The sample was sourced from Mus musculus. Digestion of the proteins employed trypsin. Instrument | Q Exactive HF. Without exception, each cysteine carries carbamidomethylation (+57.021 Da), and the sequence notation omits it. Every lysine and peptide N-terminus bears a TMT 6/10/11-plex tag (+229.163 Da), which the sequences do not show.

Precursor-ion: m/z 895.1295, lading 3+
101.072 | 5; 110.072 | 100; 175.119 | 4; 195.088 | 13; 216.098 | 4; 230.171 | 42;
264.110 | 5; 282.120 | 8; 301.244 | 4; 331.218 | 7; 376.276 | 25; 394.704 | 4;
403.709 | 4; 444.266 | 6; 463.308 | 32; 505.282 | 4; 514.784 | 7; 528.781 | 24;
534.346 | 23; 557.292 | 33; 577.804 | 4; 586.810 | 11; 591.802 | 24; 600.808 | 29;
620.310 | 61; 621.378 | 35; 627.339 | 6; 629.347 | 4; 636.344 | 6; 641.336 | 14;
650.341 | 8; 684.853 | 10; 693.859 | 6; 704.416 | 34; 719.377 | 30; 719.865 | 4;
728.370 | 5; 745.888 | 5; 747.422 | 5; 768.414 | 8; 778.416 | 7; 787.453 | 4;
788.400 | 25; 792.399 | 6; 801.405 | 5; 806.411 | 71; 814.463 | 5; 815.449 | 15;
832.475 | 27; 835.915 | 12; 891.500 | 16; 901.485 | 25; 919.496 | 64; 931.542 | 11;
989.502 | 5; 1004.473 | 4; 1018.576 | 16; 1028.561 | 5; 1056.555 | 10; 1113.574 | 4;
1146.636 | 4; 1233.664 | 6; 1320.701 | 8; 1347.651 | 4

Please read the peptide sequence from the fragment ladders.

Given a precursor m/z of 895.1295 and a charge of 3+, the neutral mass equals 2682.367 Da.

y ladder, starting at 19.018 for water plus a proton, read from the C-terminus:
y1 376.276: +357.258 = K(+229.16)
y2 463.308: +87.032 = S
y3 534.346: +71.038 = A
y4 621.378: +87.032 = S
y5 768.414: +147.036 = M(+15.99)
Remaining mass between the last y ion and MH+: 1914.96 = an unresolved gap

The b series goes from the N-terminus, and its starting value is a proton (1.007):
b1 331.218: +330.211 = T with the terminal +229.16
b3 505.282: +174.064 = possibly S + S
b4 620.310: +115.028 = D
b5 719.377: +99.067 = V
b6 806.411: +87.034 = S
b7 919.496: +113.085 = L/I
b8 1056.555: +137.059 = H
b9 1113.574: +57.019 = G

Given the precursor mass, the b ion at 1113.574 and the y ion at 768.414 break bonds that are 802.39 apart: an unresolved gap

So far the sequence reads T<174.064>DVSLHG<802.39>M[+15.9949]SASK, with masses in place of the unread parts. L is written for L/I.

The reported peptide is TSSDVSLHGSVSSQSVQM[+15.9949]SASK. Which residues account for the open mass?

SS accounts for the 174.064 gap (calc. 174.064).
SVSSQSVQ accounts for the 802.39 gap (calc. 802.382).
The whole peptide comes to 2682.354 Da, against 2682.367 measured.

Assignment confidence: 99%
What each peak is:
376.28	y1
463.31	y2
534.35	y3
621.38	y4
768.41	y5
331.22	b1
505.28	b3
620.31	b4
719.38	b5
806.41	b6
919.50	b7
1056.56	b8
528.78	b8^2
1113.57	b9
557.29	b9^2
600.81	b10^2
650.34	b11^2
693.86	b12^2
801.41	b14^2
704.42	y5-64
832.48	y6-64
931.54	y7-64
1018.58	y8-64
1146.64	y9-64
1233.66	y10-64
1320.70	y11-64
788.40	b6-18
901.49	b7-18
591.80	b10-18^2
641.34	b11-18^2
684.85	b12-18^2
728.37	b13-18^2
792.40	b14-18^2
835.92	b15-18^2
778.42	a6
891.50	a7
1028.56	a8
195.09	int HG
216.10	int SQ
264.11	int HGS-18
282.12	int HGS
101.07	imm(Q)
110.07	imm(H)
230.17	intact tag